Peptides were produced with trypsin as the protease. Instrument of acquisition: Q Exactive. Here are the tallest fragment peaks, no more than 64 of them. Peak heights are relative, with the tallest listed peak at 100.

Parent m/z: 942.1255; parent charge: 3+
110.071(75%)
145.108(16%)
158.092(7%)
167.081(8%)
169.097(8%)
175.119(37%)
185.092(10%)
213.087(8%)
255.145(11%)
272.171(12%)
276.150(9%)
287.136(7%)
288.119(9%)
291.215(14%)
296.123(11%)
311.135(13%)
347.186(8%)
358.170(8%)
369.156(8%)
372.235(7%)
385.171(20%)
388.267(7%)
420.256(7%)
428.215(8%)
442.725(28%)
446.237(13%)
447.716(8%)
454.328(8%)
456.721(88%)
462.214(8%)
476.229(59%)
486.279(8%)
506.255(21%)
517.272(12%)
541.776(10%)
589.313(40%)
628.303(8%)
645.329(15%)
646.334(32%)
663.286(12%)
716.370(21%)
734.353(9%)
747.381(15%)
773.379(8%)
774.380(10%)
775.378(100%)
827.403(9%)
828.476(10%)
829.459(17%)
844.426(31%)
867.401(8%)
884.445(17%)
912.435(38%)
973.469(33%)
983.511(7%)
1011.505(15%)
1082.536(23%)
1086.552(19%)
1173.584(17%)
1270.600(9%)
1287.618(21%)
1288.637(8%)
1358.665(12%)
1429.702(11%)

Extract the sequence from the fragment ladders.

The neutral mass calculated from the precursor m/z 942.1255 and charge 3+ is 2823.355 Da.

y-ion series, C-terminus onward, starting at 19.018 (water plus a proton):
y1 175.119: +156.101 = R
y? 446.237: +271.118 = a gap that may be D + R (this step gives no order)
y? 517.272: +71.035 = A
y? 645.329: +128.057 = Q
y? 716.370: +71.041 = A
y? 844.426: +128.056 = Q
y? 973.469: +129.043 = E
y? 1086.552: +113.083 = L/I
y? 1173.584: +87.032 = S
y? 1287.618: +114.034 = N
y? 1358.665: +71.047 = A
y? 1429.702: +71.037 = A
Whole peptide (MH+) minus the last y ion: 1394.66 = unidentified residues

In the b series, reading runs from the N-terminus and begins at a proton (1.007):
b1 276.150: +275.143 = M with the terminal +144.10
b2 347.186: +71.036 = A
b3 476.229: +129.043 = E
b4 589.313: +113.084 = L/I
b5 646.334: +57.021 = G
b6 775.378: +129.044 = E
b7 912.435: +137.057 = H
b8 1011.505: +99.070 = V
b9 1082.536: +71.031 = A

Across the two ladders, b 1082.536 to the complement of y 1429.702: 313.13 = unidentified residues

Reading, N- to C-terminus: (+144.10)-MAELGEHVA<gap 313.13>AANSLEQAQA<gap 271.118>R (unresolved stretches are given as masses). L = Leu or Ile.

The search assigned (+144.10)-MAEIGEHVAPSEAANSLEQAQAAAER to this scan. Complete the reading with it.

- PSE: calculated 313.127, observed 313.13
- AAE: calculated 271.117, observed 271.118
Peptide mass: 2823.358 Da (calculated).

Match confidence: 0.99
Ions assigned:
m/z 175.119: y1
m/z 446.237: y4
m/z 517.272: y5
m/z 645.329: y6
m/z 716.370: y7
m/z 844.426: y8
m/z 973.469: y9
m/z 1086.552: y10
m/z 1173.584: y11
m/z 1287.618: y12
m/z 1358.665: y13
m/z 1429.702: y14
m/z 276.150: b1
m/z 347.186: b2
m/z 476.229: b3
m/z 589.313: b4
m/z 646.334: b5
m/z 775.378: b6
m/z 912.435: b7
m/z 456.721: b7^2
m/z 1011.505: b8
m/z 506.255: b8^2
m/z 1082.536: b9
m/z 541.776: b9^2
m/z 158.092: y1-NH3
m/z 287.136: y2-NH3
m/z 358.170: y3-NH3
m/z 628.303: y6-NH3
m/z 827.403: y8-NH3
m/z 1270.600: y12-NH3
m/z 447.716: b7-H2O^2
m/z 747.381: a6
m/z 884.445: a7
m/z 983.511: a8
m/z 167.081: int(PS-H2O)
m/z 169.097: int(AP)
m/z 185.092: int(PS)
m/z 288.119: int(SEA)
m/z 385.171: int(APSE)
m/z 110.071: immonium H
m/z 145.108: cleaved tag